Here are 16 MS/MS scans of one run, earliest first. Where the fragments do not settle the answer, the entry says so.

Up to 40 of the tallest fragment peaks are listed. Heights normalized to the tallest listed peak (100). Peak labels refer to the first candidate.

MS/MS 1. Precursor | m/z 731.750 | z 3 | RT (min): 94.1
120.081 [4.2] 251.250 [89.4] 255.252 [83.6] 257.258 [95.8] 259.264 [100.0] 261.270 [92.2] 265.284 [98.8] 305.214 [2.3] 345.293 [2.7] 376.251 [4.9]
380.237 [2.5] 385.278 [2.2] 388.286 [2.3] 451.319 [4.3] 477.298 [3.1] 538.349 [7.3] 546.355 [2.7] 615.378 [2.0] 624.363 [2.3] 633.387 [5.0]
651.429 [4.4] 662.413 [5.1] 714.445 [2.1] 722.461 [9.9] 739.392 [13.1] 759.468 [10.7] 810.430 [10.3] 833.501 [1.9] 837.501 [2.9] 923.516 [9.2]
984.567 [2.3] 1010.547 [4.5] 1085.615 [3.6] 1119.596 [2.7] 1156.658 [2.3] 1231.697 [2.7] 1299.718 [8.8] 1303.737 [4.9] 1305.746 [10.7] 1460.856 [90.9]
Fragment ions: y1 +K[TMTpro] at 451.319, y3 +PN at 662.413, y4 +P at 759.468, y4^2+ at 380.237, b1 +[TMTpro]-A at 376.251, b3 +AV at 546.355, b4 +S at 633.387, b6 +VT at 833.501, b9 +GND at 1119.596, b4-H2O at 615.378, b5-H2O at 714.445, whole tag at 305.214
Call: [TMTpro]-AAVSVTGNDITTPPNK[TMTpro]
Posterior probability: 90%
Bond coverage: 8 of 15
Precursor neutral mass: 2192.228 Da
Residues the ladder does not order: A2-V3, V5-T6, G7-D9, I10-T12, P14-N15
Probable second peptide in the scan: [TMTpro]-ATFDAISK[TMTpro]/2 at m/z 730.93, with b2 at 477.298, y2 at 538.349, b3 at 624.363, b4 at 739.392, b5 at 810.430, y5 at 837.501, b6 at 923.516, y6 at 984.567, b7 at 1010.547, y7 at 1085.615

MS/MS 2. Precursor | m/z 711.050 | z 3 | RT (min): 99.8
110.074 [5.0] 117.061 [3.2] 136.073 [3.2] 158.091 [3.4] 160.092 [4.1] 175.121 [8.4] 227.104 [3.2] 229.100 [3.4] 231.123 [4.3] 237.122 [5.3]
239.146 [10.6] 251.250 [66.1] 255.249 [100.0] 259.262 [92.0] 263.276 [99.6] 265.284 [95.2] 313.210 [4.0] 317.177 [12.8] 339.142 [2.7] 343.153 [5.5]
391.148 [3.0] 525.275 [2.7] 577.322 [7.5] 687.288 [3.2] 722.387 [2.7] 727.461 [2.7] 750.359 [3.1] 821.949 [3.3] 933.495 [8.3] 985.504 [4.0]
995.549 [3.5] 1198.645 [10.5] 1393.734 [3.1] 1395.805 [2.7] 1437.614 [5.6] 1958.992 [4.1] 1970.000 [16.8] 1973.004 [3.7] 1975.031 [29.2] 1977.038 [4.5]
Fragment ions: y1 +R at 175.121, y6 at 1198.645, b3 +[TMTpro]-NAS at 577.322, b6 +LQD at 933.495, y1-NH3 at 158.091, y5-NH3 at 995.549
Call: [TMTpro]-NASLQDWEFEK[TMTpro]R
Posterior probability: 90%
Bond coverage: 3 of 11
Precursor neutral mass: 2130.128 Da
Residues the ladder does not order: N1-S3, L4-D6, W7-K11

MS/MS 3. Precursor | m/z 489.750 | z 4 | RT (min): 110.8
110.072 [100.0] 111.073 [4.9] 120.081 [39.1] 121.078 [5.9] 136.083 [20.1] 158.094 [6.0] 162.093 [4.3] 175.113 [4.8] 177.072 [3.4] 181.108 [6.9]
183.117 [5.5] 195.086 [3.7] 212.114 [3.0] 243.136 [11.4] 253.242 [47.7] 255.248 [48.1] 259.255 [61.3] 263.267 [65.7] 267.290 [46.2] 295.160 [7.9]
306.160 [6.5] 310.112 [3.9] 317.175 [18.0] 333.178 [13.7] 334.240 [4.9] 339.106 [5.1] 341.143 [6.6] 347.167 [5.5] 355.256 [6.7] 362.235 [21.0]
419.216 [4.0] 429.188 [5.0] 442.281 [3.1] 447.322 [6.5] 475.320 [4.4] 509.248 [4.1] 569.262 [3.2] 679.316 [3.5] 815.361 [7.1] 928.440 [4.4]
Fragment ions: y2 +MR at 306.160, y6 at 815.361, y7 +I at 928.440, b1 +[TMTpro]-G at 362.235, b2 +L at 475.320, y1-NH3 at 158.094, a1 at 334.240, a2 at 447.322, DGH internal at 310.112, H immonium at 110.072, F immonium at 120.081
Call: [TMTpro]-GLPFDGHIHAWDMR
Posterior probability: 90%
Bond coverage: 5 of 13
Precursor neutral mass: 1954.971 Da
Residues the ladder does not order: P3-H7, H9-D12, M13-R14

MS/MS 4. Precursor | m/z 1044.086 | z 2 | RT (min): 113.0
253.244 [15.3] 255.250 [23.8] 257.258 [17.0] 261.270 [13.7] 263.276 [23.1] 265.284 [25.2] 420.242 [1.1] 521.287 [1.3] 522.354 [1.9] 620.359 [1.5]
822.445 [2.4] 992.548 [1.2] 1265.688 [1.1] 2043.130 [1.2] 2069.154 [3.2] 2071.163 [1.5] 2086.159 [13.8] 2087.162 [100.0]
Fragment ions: y2 +AK[TMTpro] at 522.354, b1 +[TMTpro]-D at 420.242, b2 +T at 521.287, b3 +V at 620.359, b5 +TT at 822.445, b7 +GL at 992.548, precursor at 2087.162
Call: [TMTpro]-DTVTTGLTGAMNVAK[TMTpro]
Posterior probability: 50%
Close rivals: [TMTpro]-DTVTTGLTGVANMAK[TMTpro] (confidence 40%)
More than one peptide fits the precursor and some of the fragments.
Precursor neutral mass: 2086.157 Da

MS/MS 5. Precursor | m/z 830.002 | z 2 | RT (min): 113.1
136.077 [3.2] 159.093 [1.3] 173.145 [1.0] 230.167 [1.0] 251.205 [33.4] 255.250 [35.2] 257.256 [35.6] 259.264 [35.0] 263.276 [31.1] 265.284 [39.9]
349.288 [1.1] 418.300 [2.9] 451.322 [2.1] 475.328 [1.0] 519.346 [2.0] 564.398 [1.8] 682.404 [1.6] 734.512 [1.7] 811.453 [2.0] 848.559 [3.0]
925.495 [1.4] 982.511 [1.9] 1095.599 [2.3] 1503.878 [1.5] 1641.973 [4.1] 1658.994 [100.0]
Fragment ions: y1 +K[TMTpro] at 451.322, y2 +L at 564.398, y4 +GL at 734.512, y5 +N at 848.559, b1 +[TMTpro]-L at 418.300, b2 +T at 519.346, b3 +Y at 682.404, b4 +E at 811.453, b5 +N at 925.495, b6 +G at 982.511, b7 +L at 1095.599, precursor at 1658.994, Y immonium at 136.077
Call: [TMTpro]-LTYENGLLK[TMTpro]
Posterior probability: 90%
Bond coverage: 8 of 8
Precursor neutral mass: 1657.989 Da
Residues the ladder does not order: none

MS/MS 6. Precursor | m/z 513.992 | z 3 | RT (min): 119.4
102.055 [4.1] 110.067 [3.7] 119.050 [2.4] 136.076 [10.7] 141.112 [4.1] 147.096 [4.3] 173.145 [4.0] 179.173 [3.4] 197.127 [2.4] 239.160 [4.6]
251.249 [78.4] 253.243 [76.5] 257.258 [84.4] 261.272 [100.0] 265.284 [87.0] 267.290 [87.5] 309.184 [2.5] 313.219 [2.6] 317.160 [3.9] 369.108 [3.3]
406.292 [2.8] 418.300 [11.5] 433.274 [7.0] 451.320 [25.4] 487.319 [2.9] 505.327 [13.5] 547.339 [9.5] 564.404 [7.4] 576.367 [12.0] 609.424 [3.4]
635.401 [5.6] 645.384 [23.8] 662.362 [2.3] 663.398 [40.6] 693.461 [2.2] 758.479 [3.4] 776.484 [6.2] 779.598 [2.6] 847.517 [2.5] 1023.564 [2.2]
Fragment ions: y1 +K[TMTpro] at 451.320, y2 +L at 564.404, b1 +[TMTpro]-I at 418.300, b2 +S at 505.327, b3 +A at 576.367, b4 +S at 663.398, b5 +L at 776.484, b6 +A at 847.517, b2-H2O at 487.319, b4-H2O at 645.384, b5-H2O at 758.479, a4 at 635.401, E immonium at 102.055
Call: [TMTpro]-ISASLAELK[TMTpro]
Posterior probability: 99%
Bond coverage: 8 of 8
Precursor neutral mass: 1538.954 Da
Residues the ladder does not order: none

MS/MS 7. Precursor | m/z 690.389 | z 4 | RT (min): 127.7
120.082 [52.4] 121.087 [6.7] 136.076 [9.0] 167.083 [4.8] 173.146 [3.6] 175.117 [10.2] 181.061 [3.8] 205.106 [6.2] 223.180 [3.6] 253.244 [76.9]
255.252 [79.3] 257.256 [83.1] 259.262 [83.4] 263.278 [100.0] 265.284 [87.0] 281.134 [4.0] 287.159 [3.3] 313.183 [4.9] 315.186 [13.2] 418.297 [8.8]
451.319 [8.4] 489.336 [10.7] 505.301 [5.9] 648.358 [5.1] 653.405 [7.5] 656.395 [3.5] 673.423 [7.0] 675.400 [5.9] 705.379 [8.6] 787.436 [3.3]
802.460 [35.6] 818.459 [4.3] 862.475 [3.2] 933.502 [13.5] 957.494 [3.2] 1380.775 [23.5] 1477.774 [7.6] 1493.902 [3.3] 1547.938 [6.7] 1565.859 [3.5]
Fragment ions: y1 +K[TMTpro] at 451.319, y6^2+ at 675.400, y8 +SE at 1565.859, b1 +[TMTpro]-I at 418.297, b2 +A at 489.336, b4 +PS at 673.423, b5 +E at 802.460, b6 +M at 933.502, F immonium at 120.082, Y immonium at 136.076, F immonium iso1 at 121.087
Call: [TMTpro]-IAPSEMFLSETDK[TMTpro]YSK[TMTpro]
Posterior probability: 90%
Bond coverage: 8 of 15
Precursor neutral mass: 2757.527 Da
Residues the ladder does not order: P3-S4, F7-L8, S9-E10, T11-S15

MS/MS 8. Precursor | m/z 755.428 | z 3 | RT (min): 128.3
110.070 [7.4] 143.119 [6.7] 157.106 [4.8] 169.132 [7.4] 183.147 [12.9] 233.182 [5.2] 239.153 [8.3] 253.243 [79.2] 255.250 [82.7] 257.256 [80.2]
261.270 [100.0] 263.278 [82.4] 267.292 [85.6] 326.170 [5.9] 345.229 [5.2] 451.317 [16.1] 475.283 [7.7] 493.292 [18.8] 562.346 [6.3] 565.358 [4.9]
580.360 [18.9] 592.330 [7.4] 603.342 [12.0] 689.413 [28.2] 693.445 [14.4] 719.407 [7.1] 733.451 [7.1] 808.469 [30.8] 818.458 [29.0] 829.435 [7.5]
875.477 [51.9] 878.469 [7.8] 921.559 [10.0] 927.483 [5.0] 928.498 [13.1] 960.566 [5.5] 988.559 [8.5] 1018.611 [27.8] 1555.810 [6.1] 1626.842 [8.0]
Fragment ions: y1 +K[TMTpro] at 451.317, y2 +E at 580.360, y3 +L at 693.445, y4 +D at 808.469, y5 +L at 921.559, y6 +P at 1018.611, b2 +[TMTpro]-TS at 493.292, b4 +PV at 689.413, b5 +E at 818.458, b6 +G at 875.477, b7 +L at 988.559, b2-H2O at 475.283, a3 at 562.346, a7 at 960.566, PVE internal at 326.170
Call: [TMTpro]-TSPVEGLSGNPLDLEK[TMTpro]
Posterior probability: 99%
Bond coverage: 11 of 15
Precursor neutral mass: 2263.262 Da
Residues the ladder does not order: T1-S2, P3-V4, S8-N10

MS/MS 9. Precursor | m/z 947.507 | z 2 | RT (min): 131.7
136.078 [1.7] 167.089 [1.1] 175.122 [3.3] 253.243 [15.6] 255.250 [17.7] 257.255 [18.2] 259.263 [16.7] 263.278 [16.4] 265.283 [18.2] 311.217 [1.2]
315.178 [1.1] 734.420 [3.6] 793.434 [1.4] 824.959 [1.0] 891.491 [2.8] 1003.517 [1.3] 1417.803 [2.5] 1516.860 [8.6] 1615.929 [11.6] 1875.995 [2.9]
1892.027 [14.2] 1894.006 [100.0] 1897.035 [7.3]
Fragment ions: y1 +R at 175.122, y6 at 734.420, y9 +PGD at 1003.517, b5 at 891.491, precursor at 1894.006, Y immonium at 136.078
Call: [TMTpro]-NLMEVPGDLPSYVR
Posterior probability: 60%
Precursor neutral mass: 1892.999 Da

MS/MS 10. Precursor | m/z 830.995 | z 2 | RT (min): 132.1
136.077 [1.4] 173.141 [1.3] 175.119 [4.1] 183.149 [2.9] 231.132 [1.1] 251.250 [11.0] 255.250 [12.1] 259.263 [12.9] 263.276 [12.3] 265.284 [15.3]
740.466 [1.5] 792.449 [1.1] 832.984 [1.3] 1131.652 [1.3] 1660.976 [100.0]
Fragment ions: y1 +R at 175.119, y6 at 740.466, b8 at 1131.652, precursor at 1660.976
Call: [TMTpro]-SLSTVEPIEILR
Posterior probability: 90%
Bond coverage: 3 of 11
Precursor neutral mass: 1659.975 Da
Residues the ladder does not order: S1-E6, P7-I8, E9-L11

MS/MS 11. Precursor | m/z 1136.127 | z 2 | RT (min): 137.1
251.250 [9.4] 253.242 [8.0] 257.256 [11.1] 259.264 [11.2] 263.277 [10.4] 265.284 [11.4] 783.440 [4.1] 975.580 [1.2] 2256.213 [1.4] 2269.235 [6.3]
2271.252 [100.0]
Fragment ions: y6 at 975.580, b4 at 783.440, precursor at 2271.252
Call: [TMTpro]-AMYLPDTLSPADQLK[TMTpro]
Posterior probability: 60%
Precursor neutral mass: 2270.239 Da

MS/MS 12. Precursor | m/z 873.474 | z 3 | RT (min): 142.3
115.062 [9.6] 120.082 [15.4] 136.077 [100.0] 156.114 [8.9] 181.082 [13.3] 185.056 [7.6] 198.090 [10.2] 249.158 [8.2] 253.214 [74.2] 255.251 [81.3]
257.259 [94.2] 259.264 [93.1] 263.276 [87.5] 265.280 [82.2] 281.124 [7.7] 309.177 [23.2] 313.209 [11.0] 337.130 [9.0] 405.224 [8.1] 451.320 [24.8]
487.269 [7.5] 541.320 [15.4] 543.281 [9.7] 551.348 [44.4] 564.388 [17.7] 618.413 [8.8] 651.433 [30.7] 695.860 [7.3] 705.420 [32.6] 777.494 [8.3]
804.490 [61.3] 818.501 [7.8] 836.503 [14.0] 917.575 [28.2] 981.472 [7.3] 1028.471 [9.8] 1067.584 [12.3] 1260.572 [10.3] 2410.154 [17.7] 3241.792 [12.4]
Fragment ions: y1 +K[TMTpro] at 451.320, y3 +SL at 651.433, y5 +GQ at 836.503, y7 +AC[Carbamidomethyl] at 1067.584, b2 +[TMTpro]-FV at 551.348, b4 +PG at 705.420, b5 +V at 804.490, b6 +I at 917.575, y5-H2O at 818.501, F immonium at 120.082, Y immonium at 136.077
Call: [TMTpro]-FVPGVIYVDEGAAC[Carbamidomethyl]GQSLK[TMTpro]
Posterior probability: 90%
Bond coverage: 8 of 18
Precursor neutral mass: 2617.400 Da
Residues the ladder does not order: F1-V2, P3-G4, Y7-A12, A13-C14, G15-Q16, S17-L18

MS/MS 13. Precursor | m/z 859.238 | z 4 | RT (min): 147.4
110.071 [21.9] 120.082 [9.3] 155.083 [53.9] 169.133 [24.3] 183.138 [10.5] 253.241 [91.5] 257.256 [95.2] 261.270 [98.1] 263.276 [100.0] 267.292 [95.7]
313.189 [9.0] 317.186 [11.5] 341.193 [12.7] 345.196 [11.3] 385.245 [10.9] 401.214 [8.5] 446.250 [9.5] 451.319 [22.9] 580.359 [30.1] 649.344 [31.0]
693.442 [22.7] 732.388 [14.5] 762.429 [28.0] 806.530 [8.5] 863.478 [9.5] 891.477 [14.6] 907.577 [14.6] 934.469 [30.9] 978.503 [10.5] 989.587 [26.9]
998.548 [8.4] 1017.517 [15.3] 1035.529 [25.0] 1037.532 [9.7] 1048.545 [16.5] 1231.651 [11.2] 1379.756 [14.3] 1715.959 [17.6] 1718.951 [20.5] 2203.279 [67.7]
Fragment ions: y1 +K[TMTpro] at 451.319, y2 +E at 580.359, y3 +L at 693.442, y4 +L at 806.530, y5 +T at 907.577, y17^2+ at 989.587, y20 +PGA at 2203.279, b4 at 649.344, b5 +L at 762.429, b6 +E at 891.477, b7 +S at 978.503, b8 +G at 1035.529, b10 +PV at 1231.651, b8-H2O at 1017.517, a6 at 863.478, H immonium at 110.071
Call: [TMTpro]-GESALESGPVPGAPGGGPVHAVTVVTLLEK[TMTpro]
Posterior probability: 90%
Bond coverage: 12 of 29
Precursor neutral mass: 3432.923 Da
Residues the ladder does not order: G1-A4, P9-V10, P11-A13, P14-V25

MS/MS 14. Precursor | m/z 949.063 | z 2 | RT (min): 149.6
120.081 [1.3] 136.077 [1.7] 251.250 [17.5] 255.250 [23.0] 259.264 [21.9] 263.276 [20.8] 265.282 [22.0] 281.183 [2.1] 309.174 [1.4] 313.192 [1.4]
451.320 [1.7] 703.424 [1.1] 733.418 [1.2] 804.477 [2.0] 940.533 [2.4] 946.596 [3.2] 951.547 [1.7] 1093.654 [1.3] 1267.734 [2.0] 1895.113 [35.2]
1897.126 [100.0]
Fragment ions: y1 +K[TMTpro] at 451.320, y6 at 946.596, y7 +F at 1093.654, b5 at 804.477, b6 +F at 951.547, precursor at 1897.126, F immonium at 120.081
Call: [TMTpro]-TDIGIFPADLVK[TMTpro]
Posterior probability: 90%
Bond coverage: 3 of 11
Precursor neutral mass: 1896.111 Da
Residues the ladder does not order: T1-I5, P7-V11

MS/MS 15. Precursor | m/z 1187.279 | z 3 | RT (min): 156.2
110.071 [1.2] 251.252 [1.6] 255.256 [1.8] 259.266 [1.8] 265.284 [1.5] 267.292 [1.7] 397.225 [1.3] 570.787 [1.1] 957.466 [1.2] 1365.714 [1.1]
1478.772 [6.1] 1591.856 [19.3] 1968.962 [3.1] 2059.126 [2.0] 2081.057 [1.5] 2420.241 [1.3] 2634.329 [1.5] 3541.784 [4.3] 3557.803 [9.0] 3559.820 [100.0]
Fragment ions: y8 at 957.466, y17 at 1968.962, y21 at 2420.241, b7^2+ at 570.787, b9 +PQ at 1365.714, b10 +L at 1478.772, b11 +I at 1591.856, b15 at 2059.126, precursor at 3559.820, H immonium at 110.071
Call: [TMTpro]-MQHLNPDPQLIPEQITTDINPEC[Carbamidomethyl]LVSPR
Posterior probability: 60%
Precursor neutral mass: 3558.815 Da

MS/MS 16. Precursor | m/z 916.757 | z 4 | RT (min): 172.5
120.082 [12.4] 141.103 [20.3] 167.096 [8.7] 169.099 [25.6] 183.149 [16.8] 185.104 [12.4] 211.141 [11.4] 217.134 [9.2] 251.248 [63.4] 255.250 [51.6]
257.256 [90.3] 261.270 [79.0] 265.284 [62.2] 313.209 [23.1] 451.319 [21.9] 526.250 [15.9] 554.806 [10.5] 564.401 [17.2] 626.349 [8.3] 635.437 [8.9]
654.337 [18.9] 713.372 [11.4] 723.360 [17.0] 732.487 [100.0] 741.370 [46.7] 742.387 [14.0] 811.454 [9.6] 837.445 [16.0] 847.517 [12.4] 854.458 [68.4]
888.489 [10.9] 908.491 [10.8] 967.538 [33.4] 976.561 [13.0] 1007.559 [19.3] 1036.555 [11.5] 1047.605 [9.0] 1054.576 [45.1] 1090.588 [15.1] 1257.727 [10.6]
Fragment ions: y1 +K[TMTpro] at 451.319, y2 +L at 564.401, y3 +A at 635.437, y4 +P at 732.487, y5 +D at 847.517, y6 +E at 976.561, y7 +A at 1047.605, y9 +PL at 1257.727, b3 +[TMTpro]-DAY at 654.337, b4 +S at 741.370, b5 +L at 854.458, b6 +I at 967.538, b7 +S at 1054.576, b4-H2O at 723.360, b7-H2O at 1036.555, a3 at 626.349, a4 at 713.372, PL-CO internal at 183.149, PL internal at 211.141, PLAED internal at 526.250, F immonium at 120.082
Call: [TMTpro]-DAYSLISPPAPFLVDAVTSSAPLAEDPALK[TMTpro]
Posterior probability: 90%
Bond coverage: 13 of 29
Precursor neutral mass: 3662.999 Da
Residues the ladder does not order: D1-Y3, P8-A21, P22-L23

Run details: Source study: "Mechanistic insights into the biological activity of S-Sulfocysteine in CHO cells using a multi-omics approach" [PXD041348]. Species of origin: Cricetulus griseus. Sample conditions: run type: fraction series; strain: CHO-K1 GS; material: cells; extract: tryptic peptides, high pH reversed-phase fraction; fraction: fraction 3. The sample was digested using trypsin. Spectrometer: timsTOF Pro.